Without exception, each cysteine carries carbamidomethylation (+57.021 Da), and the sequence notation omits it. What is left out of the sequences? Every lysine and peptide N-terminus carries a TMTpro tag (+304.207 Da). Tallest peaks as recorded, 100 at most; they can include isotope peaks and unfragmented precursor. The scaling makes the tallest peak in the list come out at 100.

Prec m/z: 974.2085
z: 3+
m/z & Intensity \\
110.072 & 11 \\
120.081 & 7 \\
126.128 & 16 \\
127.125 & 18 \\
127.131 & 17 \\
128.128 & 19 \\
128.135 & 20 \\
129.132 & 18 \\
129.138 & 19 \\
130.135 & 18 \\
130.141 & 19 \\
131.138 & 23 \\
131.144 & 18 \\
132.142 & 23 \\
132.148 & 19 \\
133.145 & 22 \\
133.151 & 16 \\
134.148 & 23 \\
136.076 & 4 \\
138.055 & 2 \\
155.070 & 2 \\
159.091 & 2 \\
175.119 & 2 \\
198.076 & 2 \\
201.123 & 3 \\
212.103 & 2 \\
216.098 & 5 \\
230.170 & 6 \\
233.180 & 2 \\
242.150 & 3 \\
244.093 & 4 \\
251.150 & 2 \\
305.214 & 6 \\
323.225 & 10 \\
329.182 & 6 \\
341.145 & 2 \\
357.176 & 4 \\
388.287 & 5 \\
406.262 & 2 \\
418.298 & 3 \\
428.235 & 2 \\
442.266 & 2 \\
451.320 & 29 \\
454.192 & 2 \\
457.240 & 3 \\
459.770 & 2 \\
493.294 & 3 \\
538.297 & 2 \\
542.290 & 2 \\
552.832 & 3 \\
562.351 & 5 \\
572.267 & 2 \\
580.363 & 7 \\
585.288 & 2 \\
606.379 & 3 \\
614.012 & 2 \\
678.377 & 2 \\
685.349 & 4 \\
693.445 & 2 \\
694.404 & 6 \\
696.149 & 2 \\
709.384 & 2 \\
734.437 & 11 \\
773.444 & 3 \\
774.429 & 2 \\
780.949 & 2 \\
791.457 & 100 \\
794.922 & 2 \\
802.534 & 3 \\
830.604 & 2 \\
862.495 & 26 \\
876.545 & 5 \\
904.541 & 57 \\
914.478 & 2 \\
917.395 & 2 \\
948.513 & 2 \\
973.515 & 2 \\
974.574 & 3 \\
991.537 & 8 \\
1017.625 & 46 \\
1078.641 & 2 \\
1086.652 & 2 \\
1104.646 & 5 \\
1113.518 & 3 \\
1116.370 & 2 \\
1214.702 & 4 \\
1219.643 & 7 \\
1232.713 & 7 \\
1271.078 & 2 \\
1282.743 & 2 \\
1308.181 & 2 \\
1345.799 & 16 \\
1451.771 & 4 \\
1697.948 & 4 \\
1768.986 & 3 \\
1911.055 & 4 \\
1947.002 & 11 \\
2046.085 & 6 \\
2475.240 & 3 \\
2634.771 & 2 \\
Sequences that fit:
1. TSLQGIISQLQDIDLEAPNEK, 0.98
Modifications: only the fixed ones
Formula: C115[13C]14H216N28[15N]4O43
Monoisotopic mass: 2919.6050 Da
Mass error: -0.5 ppm
Bonds covered: 15 of 20
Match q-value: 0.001
From protein: Nesprin-2 (LOC103067862, A0A9F5IY19)
Species: Python bivittatus
Annotation:
- y1+, 451.320
- y2+, 580.363
- y3+, 694.404
- y5+, 862.495
- y6+, 991.537
- y8+, 1219.643
- b1+, 406.262
- b2+, 493.294
- b3+, 606.379
- b4+, 734.437
- b5+, 791.457
- b6+, 904.541
- b7+, 1017.625
- b9+, 1232.713
- b10+, 1345.799
- y2-H2O+, 562.351
- b5-H2O+, 773.444
- b5-NH3+, 774.429
- b8-H2O+, 1086.652
- a6+, 876.545
- SL internal, 201.123
- PN internal, 212.103
- SQ internal, 216.098
- LQ internal, 242.150
- QD internal, 244.093
- SLQ internal, 329.182
- PNE internal, 341.145
- LQD internal, 357.176
- IISQ internal, 442.266
- SQLQ internal, 457.240
- tag ion, 305.214
- reporter ion, 126.128
- reporter ion, 127.125
- reporter ion, 127.131
- reporter ion, 128.128
- reporter ion, 128.135
- reporter ion, 129.132
- reporter ion, 129.138
- reporter ion, 130.135
- reporter ion, 130.141
- reporter ion, 131.138
- reporter ion, 131.144
- reporter ion, 132.142
- reporter ion, 132.148
- reporter ion, 133.145
- reporter ion, 133.151
- reporter ion, 134.148

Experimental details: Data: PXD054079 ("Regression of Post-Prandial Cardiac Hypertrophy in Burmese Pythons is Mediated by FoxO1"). The biological source of the sample is Python bivittatus. Sample details: material: heart ventricle tissue; mixed: pooled feeding timepoints (TMT multiplex). enzyme=trypsin. Acquisition was done on Q Exactive HF-X. These are deconvoluted peaks, so an ion of higher charge, the precursor included, can appear at its 1+ m/z.